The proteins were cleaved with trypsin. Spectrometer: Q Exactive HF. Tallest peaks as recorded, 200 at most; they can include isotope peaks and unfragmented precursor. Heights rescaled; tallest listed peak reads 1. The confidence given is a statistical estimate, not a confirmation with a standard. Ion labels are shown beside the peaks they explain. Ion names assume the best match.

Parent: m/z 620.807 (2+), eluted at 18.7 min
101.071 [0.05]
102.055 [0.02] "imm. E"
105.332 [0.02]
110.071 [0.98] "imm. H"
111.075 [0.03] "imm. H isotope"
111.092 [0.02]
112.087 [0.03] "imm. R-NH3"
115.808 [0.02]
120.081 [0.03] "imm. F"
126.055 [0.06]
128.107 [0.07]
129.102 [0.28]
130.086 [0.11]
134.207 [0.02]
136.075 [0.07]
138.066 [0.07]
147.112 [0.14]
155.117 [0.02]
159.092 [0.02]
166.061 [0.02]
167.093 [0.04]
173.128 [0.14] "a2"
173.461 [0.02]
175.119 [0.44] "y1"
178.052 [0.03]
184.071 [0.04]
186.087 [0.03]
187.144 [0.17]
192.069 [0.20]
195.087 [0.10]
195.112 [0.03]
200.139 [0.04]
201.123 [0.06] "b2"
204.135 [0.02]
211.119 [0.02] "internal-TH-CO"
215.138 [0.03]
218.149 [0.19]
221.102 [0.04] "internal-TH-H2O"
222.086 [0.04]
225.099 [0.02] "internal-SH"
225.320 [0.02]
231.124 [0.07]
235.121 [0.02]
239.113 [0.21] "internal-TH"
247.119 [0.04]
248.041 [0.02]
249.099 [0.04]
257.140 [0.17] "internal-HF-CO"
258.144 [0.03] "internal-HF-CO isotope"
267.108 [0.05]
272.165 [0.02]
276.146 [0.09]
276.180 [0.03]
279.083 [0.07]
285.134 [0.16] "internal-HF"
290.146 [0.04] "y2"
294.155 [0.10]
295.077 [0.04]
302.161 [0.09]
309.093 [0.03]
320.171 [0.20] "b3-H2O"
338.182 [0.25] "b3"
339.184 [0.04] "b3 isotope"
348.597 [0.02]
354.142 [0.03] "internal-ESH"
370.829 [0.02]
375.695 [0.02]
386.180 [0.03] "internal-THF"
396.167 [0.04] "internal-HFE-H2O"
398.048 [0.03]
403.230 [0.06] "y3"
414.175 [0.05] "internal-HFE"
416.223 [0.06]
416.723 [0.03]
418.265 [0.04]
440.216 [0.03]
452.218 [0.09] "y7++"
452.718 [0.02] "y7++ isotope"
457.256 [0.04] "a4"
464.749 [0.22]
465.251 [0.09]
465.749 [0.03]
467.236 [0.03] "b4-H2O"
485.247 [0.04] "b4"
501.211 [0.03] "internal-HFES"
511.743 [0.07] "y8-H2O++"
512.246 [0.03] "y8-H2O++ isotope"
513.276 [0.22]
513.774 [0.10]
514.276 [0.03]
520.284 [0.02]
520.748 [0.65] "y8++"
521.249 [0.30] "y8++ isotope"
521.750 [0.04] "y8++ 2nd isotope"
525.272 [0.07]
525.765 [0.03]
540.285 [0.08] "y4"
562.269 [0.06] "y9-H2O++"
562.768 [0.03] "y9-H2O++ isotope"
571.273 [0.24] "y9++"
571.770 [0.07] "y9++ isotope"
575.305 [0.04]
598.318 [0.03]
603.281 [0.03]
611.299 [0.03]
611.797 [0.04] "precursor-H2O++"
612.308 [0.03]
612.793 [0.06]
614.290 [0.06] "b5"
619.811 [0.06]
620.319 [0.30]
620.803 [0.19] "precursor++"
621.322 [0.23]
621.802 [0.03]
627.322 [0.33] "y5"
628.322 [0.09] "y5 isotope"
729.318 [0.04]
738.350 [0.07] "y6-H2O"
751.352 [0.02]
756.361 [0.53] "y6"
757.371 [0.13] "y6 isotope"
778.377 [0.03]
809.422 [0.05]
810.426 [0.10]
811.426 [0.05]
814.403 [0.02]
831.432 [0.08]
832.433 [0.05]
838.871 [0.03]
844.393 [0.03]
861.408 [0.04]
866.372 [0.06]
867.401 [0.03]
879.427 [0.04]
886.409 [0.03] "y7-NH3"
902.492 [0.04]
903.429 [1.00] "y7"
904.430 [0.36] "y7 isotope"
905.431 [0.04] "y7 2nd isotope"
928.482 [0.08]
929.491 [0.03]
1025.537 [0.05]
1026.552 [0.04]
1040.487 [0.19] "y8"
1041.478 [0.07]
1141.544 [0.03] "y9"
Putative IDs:
1) VTHFESHIDR (very strong)
PTMs: none
Monoisotopic mass: 1239.5996 Da
Matched intensity: 59%
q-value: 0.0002
Precursor neutral mass: 1239.599 Da
Order not fixed by the main ion series: none